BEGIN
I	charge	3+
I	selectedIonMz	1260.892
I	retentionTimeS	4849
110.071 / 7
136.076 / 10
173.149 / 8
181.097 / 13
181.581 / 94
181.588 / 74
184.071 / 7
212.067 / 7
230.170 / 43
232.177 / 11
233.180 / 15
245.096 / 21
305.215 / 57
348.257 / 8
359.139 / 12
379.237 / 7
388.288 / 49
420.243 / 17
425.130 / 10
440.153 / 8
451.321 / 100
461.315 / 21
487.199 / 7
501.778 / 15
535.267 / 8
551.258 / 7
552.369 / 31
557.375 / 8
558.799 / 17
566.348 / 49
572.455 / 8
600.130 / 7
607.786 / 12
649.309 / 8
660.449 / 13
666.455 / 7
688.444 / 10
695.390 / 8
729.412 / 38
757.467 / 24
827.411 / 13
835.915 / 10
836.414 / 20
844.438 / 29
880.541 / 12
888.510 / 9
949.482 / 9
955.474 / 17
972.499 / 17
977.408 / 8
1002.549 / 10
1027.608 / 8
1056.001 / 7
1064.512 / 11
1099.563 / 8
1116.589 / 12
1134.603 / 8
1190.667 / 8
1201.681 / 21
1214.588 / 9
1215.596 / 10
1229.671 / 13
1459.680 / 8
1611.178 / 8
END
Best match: [+304.2071]-RINS[+79.9663]MNNLQS[+79.9663]EDLNNDPM[+15.9949]NQQDYDK[+304.2071]
Certainty: 99%
Alternative assignments: none in contention
Modifications: a TMTpro tag on the N-terminus, phosphorylation on S4, phosphorylation on S10, oxidation on M18 and a TMTpro tag on K25
Chemical formula: C136[13C]14H242N40[15N]4O61P2S2
Calculated mass: 3779.6455 Da
Intensity explained: 45%
Backbone bonds with an ion: 8 of 24
Protein match: J domain-containing protein (PF3D7_1142100, Q8IHU4)
Organism: Plasmodium falciparum
Residues the ladder does not order: I2-N3, S4-N7, L8-Q20
Identified fragments: 136.076 imm. Y, 305.215 intact tag, 359.139 PM[+15.9949]N internal, 379.237 b(4)-H3PO4++, 451.321 y(1), 461.315 b(1), 487.199 PM[+15.9949]NQ internal, 501.778 b(6)-H3PO4++, 557.375 b(2)-NH3, 558.799 b(7)-H3PO4++, 566.348 y(2), 607.786 b(7)++, 660.449 a(3), 688.444 b(3), 729.412 y(3), 757.467 b(4)-H3PO4, 827.411 y(4)-NH3, 844.438 y(4), 888.510 b(5)-H3PO4, 955.474 y(5)-NH3, 972.499 y(5), 1002.549 b(6)-H3PO4, 1116.589 b(7)-H3PO4, 1229.671 b(8)-H3PO4

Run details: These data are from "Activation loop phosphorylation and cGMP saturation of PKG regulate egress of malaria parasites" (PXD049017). Organism(s): Plasmodium falciparum 3D7. Recorded for this sample: strain: 3D7; material: schizonts; treatment: compound 2 for 2 h then washout for 15 min; extract: phosphopeptides (SMOAC TiO2 and Fe-NTA), high pH reversed-phase fraction; tmt mix: PKG-GFP control, pkg T695A and pkg T695E lines (rapamycin treated), 3 biological x 2 technical replicates; fraction: 4. The enzyme used for digestion was trypsin. The spectra come from Orbitrap Eclipse, and fragmentation was by HCD.